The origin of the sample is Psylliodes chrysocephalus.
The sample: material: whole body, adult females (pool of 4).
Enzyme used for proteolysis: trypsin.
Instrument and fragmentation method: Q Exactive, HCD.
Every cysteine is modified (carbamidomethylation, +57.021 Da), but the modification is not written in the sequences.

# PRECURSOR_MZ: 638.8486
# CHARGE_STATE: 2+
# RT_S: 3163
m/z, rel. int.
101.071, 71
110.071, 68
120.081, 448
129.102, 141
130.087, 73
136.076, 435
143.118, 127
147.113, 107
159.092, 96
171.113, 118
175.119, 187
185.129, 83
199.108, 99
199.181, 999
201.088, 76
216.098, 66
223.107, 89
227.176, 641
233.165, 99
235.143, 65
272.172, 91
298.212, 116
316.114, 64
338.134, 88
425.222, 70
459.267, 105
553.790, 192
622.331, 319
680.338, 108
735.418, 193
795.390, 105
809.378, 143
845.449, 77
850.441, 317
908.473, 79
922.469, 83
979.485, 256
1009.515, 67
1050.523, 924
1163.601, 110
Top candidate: ILAEDIYNAVR
How sure: secure
Not ruled out: none
Modifications: none
Molecular formula: C57H93N15O18
Theoretical neutral mass: 1275.6823 Da
Explained intensity: 67%
Organism: Psylliodes chrysocephalus
Matched peaks: a2 = 199.181, y9 = 1050.523, b2 = 227.176, immonium Y = 136.076, y5 = 622.331, y7 = 850.441, y8 = 979.485, y6 = 735.418, y1 = 175.119, int(AV-CO) = 143.118, int(AV) = 171.113, b3 = 298.212, y10 = 1163.601, y4 = 459.267, int(LA) = 185.129, int(AE) = 201.088, int(AED) = 316.114